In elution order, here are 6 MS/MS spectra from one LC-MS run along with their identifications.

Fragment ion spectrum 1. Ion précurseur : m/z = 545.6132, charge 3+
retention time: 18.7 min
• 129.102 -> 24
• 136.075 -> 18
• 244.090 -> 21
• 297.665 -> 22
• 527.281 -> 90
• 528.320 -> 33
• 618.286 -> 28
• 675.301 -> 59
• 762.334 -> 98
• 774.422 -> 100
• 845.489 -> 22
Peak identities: 618.286 (y6) | 675.301 (y7 +G) | 762.334 (y8 +S) | 774.422 (b8) | 244.090 (int(GGE))
Hits: {"GIRFVGSGVSGGEEGAR": "fairly high, 90%"}
Theoretical neutral mass: 1633.8172 Da; Matched intensity: 59%; Source protein: 6-phosphogluconate dehydrogenase, decarboxylating (AFUA_6G08050, Q4WN06); Measured neutral mass: 1633.818 Da

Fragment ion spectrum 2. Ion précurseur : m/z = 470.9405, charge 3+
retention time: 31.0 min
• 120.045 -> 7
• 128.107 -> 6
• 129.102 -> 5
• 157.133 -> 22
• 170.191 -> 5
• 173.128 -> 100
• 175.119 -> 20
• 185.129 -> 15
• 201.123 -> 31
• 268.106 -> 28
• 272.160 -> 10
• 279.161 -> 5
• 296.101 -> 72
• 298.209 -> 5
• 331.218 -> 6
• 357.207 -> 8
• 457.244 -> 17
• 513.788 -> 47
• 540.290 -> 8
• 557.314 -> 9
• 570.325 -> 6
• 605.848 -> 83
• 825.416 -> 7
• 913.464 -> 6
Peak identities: 175.119 (y1 +R) | 331.218 (y2 +R) | 557.314 (y4 +PE) | 279.161 (y4^2) | 357.207 (y6^2 +GV) | 457.244 (y8^2 +AE) | 513.788 (y9^2 +I) | 570.325 (y10^2 +I) | 605.848 (y11^2 +A) | 201.123 (b2 +SI) | 272.160 (b3 +A) | 540.290 (y4-17) | 825.416 (y7-17) | 173.128 (a2) | 157.133 (int(IA-28)) | 185.129 (int(IA))
Hits: {"SIAIIAEGVPERR": "high, 99%"}
Theoretical neutral mass: 1409.7991 Da; Matched intensity: 75%; Measured neutral mass: 1409.800 Da

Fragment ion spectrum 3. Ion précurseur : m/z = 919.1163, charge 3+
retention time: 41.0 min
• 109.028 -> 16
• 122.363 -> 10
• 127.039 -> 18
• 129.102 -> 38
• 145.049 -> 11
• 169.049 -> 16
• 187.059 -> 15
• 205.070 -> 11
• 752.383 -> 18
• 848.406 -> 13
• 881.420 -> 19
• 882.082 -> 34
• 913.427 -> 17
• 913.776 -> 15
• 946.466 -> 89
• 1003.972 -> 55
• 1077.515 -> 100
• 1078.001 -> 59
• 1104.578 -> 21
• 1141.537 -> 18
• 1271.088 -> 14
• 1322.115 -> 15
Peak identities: 1104.578 (y10) | 752.383 (y13^2 +RNE) | 946.466 (y17^2) | 1003.972 (y18^2 +D) | 1077.515 (y19^2 +F) | 1271.088 (y23^2) | 881.420 (y24^3 +T) | 913.427 (precursor-17^3)
Hits: {"LTDGSKFDSSVDRNEPFQTQIGTGR": "fairly high, 90%"}
Theoretical neutral mass: 2754.3209 Da; Matched intensity: 54%; Source protein: FK506-binding protein 1A (fpr1A, Q4WLV6); Measured neutral mass: 2754.327 Da

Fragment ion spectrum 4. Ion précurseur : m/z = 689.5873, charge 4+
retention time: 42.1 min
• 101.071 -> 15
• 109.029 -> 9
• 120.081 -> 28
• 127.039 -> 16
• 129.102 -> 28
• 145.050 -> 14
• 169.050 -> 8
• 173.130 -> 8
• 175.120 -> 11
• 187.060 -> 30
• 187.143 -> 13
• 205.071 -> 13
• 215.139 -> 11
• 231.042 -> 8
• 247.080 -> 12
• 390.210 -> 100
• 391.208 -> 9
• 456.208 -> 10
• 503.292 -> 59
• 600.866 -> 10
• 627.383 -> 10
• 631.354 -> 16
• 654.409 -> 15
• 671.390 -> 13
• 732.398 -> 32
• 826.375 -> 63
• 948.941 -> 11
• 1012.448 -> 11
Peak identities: 175.120 (y1 +R) | 390.210 (y4 +GTG) | 503.292 (y5 +I) | 631.354 (y6 +Q) | 732.398 (y7 +T) | 215.139 (b2 +LT) | 826.375 (b15^2) | 456.208 (b5-18) | 187.143 (a2) | 101.071 (imm. Q) | 120.081 (imm. F)
Hits: {"LTDGSKFDSSVDRNEPFQTQIGTGR": "fairly high, 90%"}
Theoretical neutral mass: 2754.3209 Da; Matched intensity: 61%; Source protein: FK506-binding protein 1A (fpr1A, Q4WLV6); Measured neutral mass: 2754.320 Da

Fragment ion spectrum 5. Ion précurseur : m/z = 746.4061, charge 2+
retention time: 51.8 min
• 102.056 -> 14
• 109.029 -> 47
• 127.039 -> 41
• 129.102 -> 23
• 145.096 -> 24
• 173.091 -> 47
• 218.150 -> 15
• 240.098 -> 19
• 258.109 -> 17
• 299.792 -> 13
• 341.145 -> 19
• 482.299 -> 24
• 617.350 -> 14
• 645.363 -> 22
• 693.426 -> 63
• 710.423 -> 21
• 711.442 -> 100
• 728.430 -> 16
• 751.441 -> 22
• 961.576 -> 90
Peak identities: 218.150 (y2 +AK) | 751.441 (y7) | 961.576 (y9 +PL) | 173.091 (b2 +TA) | 129.102 (y1-18) | 145.096 (a2) | 482.299 (int(PLSAL)) | 645.363 (int(PLSALY)) | 102.056 (imm. E)
Hits: {"TAEQTPLSALYVAK": "fairly high, 90%"}
Theoretical neutral mass: 1490.7981 Da; Matched intensity: 43%; Source protein: Aldehyde dehydrogenase (AFUA_7G01000, Q4WAE3); Measured neutral mass: 1490.798 Da

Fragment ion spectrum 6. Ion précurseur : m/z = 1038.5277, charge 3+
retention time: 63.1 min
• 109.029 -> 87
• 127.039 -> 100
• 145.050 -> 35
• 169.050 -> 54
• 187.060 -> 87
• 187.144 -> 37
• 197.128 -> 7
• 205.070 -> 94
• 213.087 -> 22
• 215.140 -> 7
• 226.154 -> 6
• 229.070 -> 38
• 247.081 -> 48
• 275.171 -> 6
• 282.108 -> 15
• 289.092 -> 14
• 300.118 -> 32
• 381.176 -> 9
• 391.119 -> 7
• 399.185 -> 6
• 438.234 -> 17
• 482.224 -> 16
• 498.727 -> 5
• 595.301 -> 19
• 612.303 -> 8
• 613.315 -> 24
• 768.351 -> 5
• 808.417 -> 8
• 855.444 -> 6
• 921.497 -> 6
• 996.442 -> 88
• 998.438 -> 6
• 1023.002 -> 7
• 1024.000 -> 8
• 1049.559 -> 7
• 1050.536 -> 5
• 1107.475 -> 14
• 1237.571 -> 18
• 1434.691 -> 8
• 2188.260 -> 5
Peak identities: 275.171 (y3 +GAK) | 438.234 (y4 +Y) | 768.351 (y7 +SQD) | 996.442 (y9 +PM) | 498.727 (y9^2) | 1237.571 (y11 +LQ) | 1023.002 (y18^2) | 215.140 (b2 +TL) | 613.315 (b6) | 1107.475 (y10-17) | 197.128 (b2-18) | 595.301 (b6-18) | 187.144 (a2) | 282.108 (int(PDS-18)) | 300.118 (int(PDS)) | 399.185 (int(PDSV))
Hits: {"TLPDSVTIIEPKEEQPVLQPMSQDYGAK": "fairly high, 90%"}
Theoretical neutral mass: 3112.5638 Da; Matched intensity: 31%; Measured neutral mass: 3112.561 Da

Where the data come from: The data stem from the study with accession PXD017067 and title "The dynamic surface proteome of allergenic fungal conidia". Cleaved with trypsin. The mass spectrometer was Q Exactive.